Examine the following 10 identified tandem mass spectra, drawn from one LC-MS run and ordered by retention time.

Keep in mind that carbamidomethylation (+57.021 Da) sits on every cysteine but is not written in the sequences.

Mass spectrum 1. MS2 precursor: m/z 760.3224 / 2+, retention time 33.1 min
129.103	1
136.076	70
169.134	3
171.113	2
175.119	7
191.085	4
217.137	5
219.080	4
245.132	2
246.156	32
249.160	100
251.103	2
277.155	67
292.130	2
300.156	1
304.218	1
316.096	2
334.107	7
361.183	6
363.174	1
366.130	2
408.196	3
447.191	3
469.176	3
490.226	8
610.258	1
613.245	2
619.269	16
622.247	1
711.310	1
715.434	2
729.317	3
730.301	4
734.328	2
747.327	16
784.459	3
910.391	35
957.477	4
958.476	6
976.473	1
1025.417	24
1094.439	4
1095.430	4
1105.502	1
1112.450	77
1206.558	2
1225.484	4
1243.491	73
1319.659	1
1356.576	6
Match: YLMSDYQEEDAR (confidence 99%)
Modified residues: none | Error: +0.4 ppm | Residues the ladder does not order: none
Identified fragments: a2 (249.160) | y9 (1112.450) | y10 (1243.491) | imm(Y) (136.076) | b2 (277.155) | y7 (910.391) | y2 (246.156) | y8 (1025.417) | y6 (747.327) | y5 (619.269) | y4 (490.226) | int. MSD (334.107) | y1 (175.119) | y3 (361.183) | y11 (1356.576) | int. LM-CO (217.137) | int. MS (219.080) | y10-H2O (1225.484) | int. MS-CO (191.085) | y6-NH3 (730.301) | y9-NH3 (1095.430) | y9-H2O (1094.439) | y6-H2O (729.317) | y7-NH3²⁺ (447.191) | b3 (408.196) | int. LM (245.132) | int. MSD-H2O (316.096) | int. YQ (292.130) | y10-H2O²⁺ (613.245) | int. SDY (366.130) | y10²⁺ (622.247) | b5 (610.258)

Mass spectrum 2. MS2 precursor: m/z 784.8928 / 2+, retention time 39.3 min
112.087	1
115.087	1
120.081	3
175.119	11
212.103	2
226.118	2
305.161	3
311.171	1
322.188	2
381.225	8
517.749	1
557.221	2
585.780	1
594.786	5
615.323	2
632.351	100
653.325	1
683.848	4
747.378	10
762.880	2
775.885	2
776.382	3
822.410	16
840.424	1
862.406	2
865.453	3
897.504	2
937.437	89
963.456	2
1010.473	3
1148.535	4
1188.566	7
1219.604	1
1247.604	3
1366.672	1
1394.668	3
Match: [-17.0265]-QLRPQTDDPNVFR (confidence 99%)
Modified residues: cyclisation to pyroglutamate on the N-terminus | Error: -2.1 ppm | Residues the ladder does not order: Q1-R3, P4-Q5
Identified fragments: y5 (632.351) | b8 (937.437) | b7 (822.410) | y1 (175.119) | y6 (747.378) | b3 (381.225) | y10 (1188.566) | y10²⁺ (594.786) | b10 (1148.535) | b11 (1247.604) | precursor-NH3²⁺ (776.382) | y2-NH3 (305.161) | b12 (1394.668) | imm(F) (120.081) | y8 (963.456) | precursor-H2O²⁺ (775.885) | int. PQ (226.118) | int. PQTDD (557.221) | y5-NH3 (615.323) | y7 (862.406) | int. PN (212.103) | y2 (322.188) | int. PNV (311.171) | y10-H2O²⁺ (585.780) | imm(R-NH3) (112.087) | b9²⁺ (517.749) | a12 (1366.672) | a11 (1219.604)

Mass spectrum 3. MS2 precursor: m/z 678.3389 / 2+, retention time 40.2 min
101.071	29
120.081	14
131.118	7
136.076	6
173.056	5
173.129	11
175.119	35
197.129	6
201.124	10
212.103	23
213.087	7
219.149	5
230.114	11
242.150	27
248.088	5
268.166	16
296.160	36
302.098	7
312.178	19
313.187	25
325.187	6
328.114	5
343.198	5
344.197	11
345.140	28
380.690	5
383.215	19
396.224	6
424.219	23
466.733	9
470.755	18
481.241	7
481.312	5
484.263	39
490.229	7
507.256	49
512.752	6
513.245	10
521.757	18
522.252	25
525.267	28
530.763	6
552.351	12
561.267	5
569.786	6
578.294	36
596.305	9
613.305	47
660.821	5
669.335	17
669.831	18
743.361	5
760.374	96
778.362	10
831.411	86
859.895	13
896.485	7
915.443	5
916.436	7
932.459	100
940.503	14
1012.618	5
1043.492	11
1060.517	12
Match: [-17.0265]-QALQTAFETAHR (confidence 99%)
Modified residues: cyclisation to pyroglutamate on the N-terminus | Error: +0.2 ppm | Residues the ladder does not order: Q1-L3
Identified fragments: y8 (932.459) | y6 (760.374) | y7 (831.411) | b5-H2O (507.256) | y5 (613.305) | y4 (484.263) | b3 (296.160) | b6-H2O (578.294) | y1 (175.119) | imm(Q) (101.071) | b5 (525.267) | int. LQ (242.150) | y9-NH3²⁺ (522.252) | int. ALQ (313.187) | b4 (424.219) | int. QT-H2O (212.103) | y2 (312.178) | y3 (383.215) | y9-H2O²⁺ (521.757) | precursor-NH3²⁺ (669.831) | precursor-H2O²⁺ (669.335) | a3 (268.166) | imm(F) (120.081) | y9 (1060.517) | y9-NH3 (1043.492) | int. QT (230.114) | b6 (596.305) | y8²⁺ (466.733) | int. LQT-H2O (325.187) | y9²⁺ (530.763) | a4 (396.224) | y6²⁺ (380.690) | int. LQT (343.198)

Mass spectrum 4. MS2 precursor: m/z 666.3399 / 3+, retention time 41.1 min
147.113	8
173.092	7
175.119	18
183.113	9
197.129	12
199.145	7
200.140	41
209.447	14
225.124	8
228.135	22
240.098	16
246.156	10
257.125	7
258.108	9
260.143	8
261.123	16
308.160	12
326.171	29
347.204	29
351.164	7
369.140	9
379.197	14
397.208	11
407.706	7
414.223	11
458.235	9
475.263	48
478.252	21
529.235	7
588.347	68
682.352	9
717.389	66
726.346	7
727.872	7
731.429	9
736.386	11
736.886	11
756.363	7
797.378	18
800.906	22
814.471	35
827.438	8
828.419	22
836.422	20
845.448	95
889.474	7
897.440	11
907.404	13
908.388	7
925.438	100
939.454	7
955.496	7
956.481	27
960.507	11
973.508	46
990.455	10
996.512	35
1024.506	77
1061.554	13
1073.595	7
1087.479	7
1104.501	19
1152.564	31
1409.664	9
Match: [-17.0265]-QLTAERDQVQQELQTAR (confidence 99%)
Modified residues: cyclisation to pyroglutamate on the N-terminus | Error: +0.2 ppm | Residues the ladder does not order: Q1-L2
Identified fragments: b8 (925.438) | y7 (845.448) | b9 (1024.506) | y5 (588.347) | y6 (717.389) | y4 (475.263) | y8 (973.508) | int. QV-CO (200.140) | a9 (996.512) | b10 (1152.564) | b3 (326.171) | y3 (347.204) | y8-NH3 (956.481) | y7-NH3 (828.419) | y13²⁺ (800.906) | int. QV (228.135) | y8-H2O²⁺ (478.252) | y14²⁺ (836.422) | y1 (175.119) | b7 (797.378) | int. QE-H2O (240.098) | b4-H2O (379.197) | a2 (197.129) | b3-H2O (308.160) | y7-H2O²⁺ (414.223) | y12²⁺ isotope (736.886) | y12²⁺ (736.386) | a8 (897.440) | b4 (397.208) | y2 (246.156) | int. QE (258.108) | y4-NH3 (458.235) | b12 (1409.664) | b6 (682.352) | b2 (225.124) | y7-H2O (827.438) | y8-H2O (955.496) | int. QQ (257.125) | int. TA (173.092) | int. ERDQ (529.235) | y12-NH3²⁺ (727.872)

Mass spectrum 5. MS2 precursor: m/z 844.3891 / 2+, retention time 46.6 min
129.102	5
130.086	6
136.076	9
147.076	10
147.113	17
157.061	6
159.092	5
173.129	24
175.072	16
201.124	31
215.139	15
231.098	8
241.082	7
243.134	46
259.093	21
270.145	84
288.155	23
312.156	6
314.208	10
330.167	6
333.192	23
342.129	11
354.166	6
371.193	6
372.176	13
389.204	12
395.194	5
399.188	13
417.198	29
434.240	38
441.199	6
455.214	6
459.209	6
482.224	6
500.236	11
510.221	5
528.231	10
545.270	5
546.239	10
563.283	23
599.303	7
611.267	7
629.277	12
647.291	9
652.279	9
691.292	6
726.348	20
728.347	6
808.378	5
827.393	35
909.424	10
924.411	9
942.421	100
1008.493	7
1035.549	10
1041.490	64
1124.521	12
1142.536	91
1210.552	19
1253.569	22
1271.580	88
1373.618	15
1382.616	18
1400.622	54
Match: SSLEETVDTYETWK (confidence 99%)
Modified residues: none | Error: +0.7 ppm | Residues the ladder does not order: none
Identified fragments: y7 (942.421) | y9 (1142.536) | y10 (1271.580) | b3-H2O (270.145) | y8 (1041.490) | y11 (1400.622) | int. LE (243.134) | y3 (434.240) | y6 (827.393) | int. SL (201.124) | b4 (417.198) | int. SL-CO (173.129) | y2 (333.192) | y4 (563.283) | b3 (288.155) | y10-H2O (1253.569) | int. EE (259.093) | y5 (726.348) | y11-H2O (1382.616) | y1 (147.113) | b2 (175.072) | int. LE-CO (215.139) | b4-H2O (399.188) | int. LEE (372.176) | y9-H2O (1124.521) | b6-H2O (629.277) | a4 (389.204) | b5 (546.239) | b5-H2O (528.231) | a2 (147.076) | imm(Y) (136.076) | b6 (647.291) | y7-H2O (924.411) | int. ET (231.098) | int. EE-H2O (241.082) | b7-H2O (728.347) | int. SLE (330.167) | int. SLE-H2O (312.156) | y1-NH3 (130.086) | int. LEE-H2O (354.166) | b2-H2O (157.061) | int. SLEE (459.209) | y4-H2O (545.270) | y1-H2O (129.102) | imm(W) (159.092)

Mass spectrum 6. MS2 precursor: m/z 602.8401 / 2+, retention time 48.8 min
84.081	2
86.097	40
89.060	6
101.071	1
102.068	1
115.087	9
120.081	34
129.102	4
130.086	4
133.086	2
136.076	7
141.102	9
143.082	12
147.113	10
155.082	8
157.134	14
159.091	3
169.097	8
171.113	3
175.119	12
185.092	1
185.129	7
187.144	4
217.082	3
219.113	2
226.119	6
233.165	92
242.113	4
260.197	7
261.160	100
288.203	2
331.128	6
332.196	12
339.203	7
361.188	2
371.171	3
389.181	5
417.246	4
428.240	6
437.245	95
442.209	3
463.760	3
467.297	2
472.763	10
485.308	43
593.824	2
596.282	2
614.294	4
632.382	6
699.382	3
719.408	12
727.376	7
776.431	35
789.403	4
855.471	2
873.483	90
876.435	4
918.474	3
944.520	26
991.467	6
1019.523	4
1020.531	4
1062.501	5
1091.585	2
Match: LFAPGSFPQLK (confidence 99%)
Modified residues: none | Error: +0.4 ppm | Residues the ladder does not order: P8-Q9
Identified fragments: b2 (261.160) | y8²⁺ (437.245) | a2 (233.165) | y8 (873.483) | y4 (485.308) | imm(L/I) (86.097) | y7 (776.431) | imm(F) (120.081) | y9 (944.520) | b3 (332.196) | y6 (719.408) | y1 (147.113) | y9²⁺ (472.763) | int. AP-CO (141.102) | int. PG (155.082) | int. AP (169.097) | int. PQL (339.203) | y2 (260.197) | int. PQ (226.119) | y5 (632.382) | y8-H2O²⁺ (428.240) | int. PGSF (389.181) | int. PGS (242.113) | int. PGSFPQ (614.294) | y1-H2O (129.102) | y1-NH3 (130.086) | y9-H2O²⁺ (463.760) | y8-H2O (855.471) | y10 (1091.585) | imm(K-NH3) (84.081) | int. FA (219.113) | y4-H2O (467.297) | imm(Q) (101.071)

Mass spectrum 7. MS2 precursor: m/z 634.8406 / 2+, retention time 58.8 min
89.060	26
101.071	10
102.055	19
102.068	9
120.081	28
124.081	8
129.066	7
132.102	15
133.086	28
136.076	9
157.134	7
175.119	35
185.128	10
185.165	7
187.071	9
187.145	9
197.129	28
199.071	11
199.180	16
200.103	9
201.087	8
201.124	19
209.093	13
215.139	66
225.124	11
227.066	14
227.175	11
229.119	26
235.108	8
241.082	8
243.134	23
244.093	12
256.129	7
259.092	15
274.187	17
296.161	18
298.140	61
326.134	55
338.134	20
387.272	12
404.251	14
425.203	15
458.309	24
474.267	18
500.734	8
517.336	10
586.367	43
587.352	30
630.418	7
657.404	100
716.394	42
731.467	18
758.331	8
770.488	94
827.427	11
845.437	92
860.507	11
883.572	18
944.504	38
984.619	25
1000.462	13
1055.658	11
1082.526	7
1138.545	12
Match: [-17.0265]-QPEAETLLGSIK (confidence 90%)
Modified residues: cyclisation to pyroglutamate on the N-terminus | Error: +0.5 ppm | Residues the ladder does not order: Q1-P2, G9-K12
Identified fragments: b3 (338.134) | imm(E) (102.055) | y7 (731.467) | y4 (404.251) | b2 (209.093) | y8 (860.507) | y5 (517.336) | imm(Q) (101.071) | y6 (630.418)
Probable second peptide in the scan: EIAGDGTTTATIIAQALVR, 3+, precursor 634.35. Ions: y1 (175.119) | b2 (243.134) | y2 (274.187) | y3 (387.272) | y4 (458.309) | y5 (586.367) | y6 (657.404) | y7 (770.488) | y8 (883.572) | y9 (984.619) | y10 (1055.658)

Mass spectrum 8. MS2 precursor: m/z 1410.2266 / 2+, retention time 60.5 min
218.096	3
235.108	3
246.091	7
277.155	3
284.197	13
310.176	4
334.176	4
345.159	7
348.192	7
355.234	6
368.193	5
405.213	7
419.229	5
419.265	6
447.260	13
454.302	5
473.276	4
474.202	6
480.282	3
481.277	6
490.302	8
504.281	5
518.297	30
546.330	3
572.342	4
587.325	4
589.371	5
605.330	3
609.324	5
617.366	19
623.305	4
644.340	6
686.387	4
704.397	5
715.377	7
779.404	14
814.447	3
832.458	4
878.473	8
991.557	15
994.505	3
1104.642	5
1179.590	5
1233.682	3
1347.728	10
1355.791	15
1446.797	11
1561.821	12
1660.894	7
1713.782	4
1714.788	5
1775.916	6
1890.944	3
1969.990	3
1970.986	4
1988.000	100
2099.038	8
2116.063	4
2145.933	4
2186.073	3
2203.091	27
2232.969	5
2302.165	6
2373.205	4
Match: AVLYAVSQPDDVDVNEIIVRPTASTF (confidence 99%)
Modified residues: none | Error: -0.1 ppm | Residues the ladder does not order: A1-L3, P21-F26
Identified fragments: y18 (1988.000) | b5 (518.297) | y20 (2203.091) | b6 (617.366) | y9 (991.557) | y7 (779.404) | b4 (447.260) | b3 (284.197) | y14 (1561.821) | y13 (1446.797) | y12 (1347.728) | y19-NH3 (2099.038) | a5 (490.302) | y8 (878.473) | int. LYA (348.192) | y15 (1660.894) | y16 (1775.916) | y21 (2302.165) | a4 (419.265) | y10 (1104.642) | a6 (589.371) | b7 (704.397) | y6 (623.305) | b7-H2O (686.387) | y18-NH3 (1970.986) | b8 (832.458) | y19 (2116.063) | int. YAV (334.176) | y22 (2373.205) | b8-H2O (814.447) | y17 (1890.944) | int. YA (235.108) | y20-NH3 (2186.073) | y18-H2O (1969.990) | y11 (1233.682) | y18²⁺ (994.505) | int. LY (277.155)

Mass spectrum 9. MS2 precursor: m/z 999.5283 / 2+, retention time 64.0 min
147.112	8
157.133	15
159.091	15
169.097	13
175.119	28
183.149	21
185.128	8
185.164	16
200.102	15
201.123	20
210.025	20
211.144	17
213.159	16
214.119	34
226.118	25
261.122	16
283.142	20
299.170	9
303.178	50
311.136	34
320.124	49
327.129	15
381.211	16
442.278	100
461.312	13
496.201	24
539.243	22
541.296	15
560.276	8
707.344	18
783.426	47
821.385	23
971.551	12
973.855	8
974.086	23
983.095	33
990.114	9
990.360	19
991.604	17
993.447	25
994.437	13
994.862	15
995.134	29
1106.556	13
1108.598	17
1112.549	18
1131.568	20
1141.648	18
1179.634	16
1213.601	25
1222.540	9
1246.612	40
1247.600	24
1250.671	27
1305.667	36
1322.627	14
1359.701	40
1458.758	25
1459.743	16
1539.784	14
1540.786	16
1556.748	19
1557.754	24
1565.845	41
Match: GFDLPAFAAHTLLSDPLGR (confidence 90%)
Modified residues: none | Error: +2.5 ppm | Residues the ladder does not order: G1-D3, P5-H10, T11-D15, P16-G18
Identified fragments: y4 (442.278) | b3 (320.124) | y15²⁺ (783.426) | y15 (1565.845) | y1 (175.119) | y9 (971.551)

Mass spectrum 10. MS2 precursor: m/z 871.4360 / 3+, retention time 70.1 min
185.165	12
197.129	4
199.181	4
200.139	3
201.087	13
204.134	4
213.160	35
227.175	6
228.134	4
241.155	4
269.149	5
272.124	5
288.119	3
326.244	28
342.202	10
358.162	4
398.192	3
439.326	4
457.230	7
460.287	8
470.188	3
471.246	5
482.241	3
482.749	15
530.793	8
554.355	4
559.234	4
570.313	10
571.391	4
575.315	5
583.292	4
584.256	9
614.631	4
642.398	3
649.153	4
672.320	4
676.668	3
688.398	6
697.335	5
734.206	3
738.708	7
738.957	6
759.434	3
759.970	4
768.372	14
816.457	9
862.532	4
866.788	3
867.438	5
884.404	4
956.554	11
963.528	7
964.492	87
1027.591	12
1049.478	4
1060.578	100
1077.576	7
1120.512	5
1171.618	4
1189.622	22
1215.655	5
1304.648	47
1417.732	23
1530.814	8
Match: AEASEALTEFATSLNIPVANTFMGK (confidence 99%)
Modified residues: none | Error: +0.8 ppm | Residues the ladder does not order: A1-E2, S4-A6, T8-F10, T12-N15, F22-M23, G24-K25
Identified fragments: y9 (964.492) | y9²⁺ (482.749) | y7 (768.372) | b2 (201.087) | y10 (1077.576) | y8 (867.438) | b3 (272.124) | b11 (1120.512) | y6 (697.335) | b7 (672.320) | y5 (583.292) | b9-H2O (884.404) | b6 (559.234) | y2 (204.134) | b10 (1049.478) | y4 (482.241) | int. EAS (288.119) | b5-H2O (470.188)
Probable second peptide in the scan: VLLLDEPFGALDALTR, 2+, precursor 871.99. Ions: b2 (213.160) | b3 (326.244) | b4 (439.326) | y4 (460.287) | b5 (554.355) | y5 (575.315) | y6 (688.398) | y7 (759.434) | y8 (816.457) | y9 (963.528) | y10 (1060.578) | y11 (1189.622) | y12 (1304.648) | y13 (1417.732) | y14 (1530.814)

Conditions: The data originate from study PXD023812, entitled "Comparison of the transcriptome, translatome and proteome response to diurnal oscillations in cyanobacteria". This sample is of Synechocystis sp. PCC 6803 substr. GT-I origin. Experimental condition: strain: PCC 6803 substrain GT-I; material: cells; medium: BG-11; setting: turbidostat photobioreactor, artificial day-night light regime, 7% CO2. Proteins were digested with trypsin. Which instrument and fragmentation? Q Exactive HF and HCD.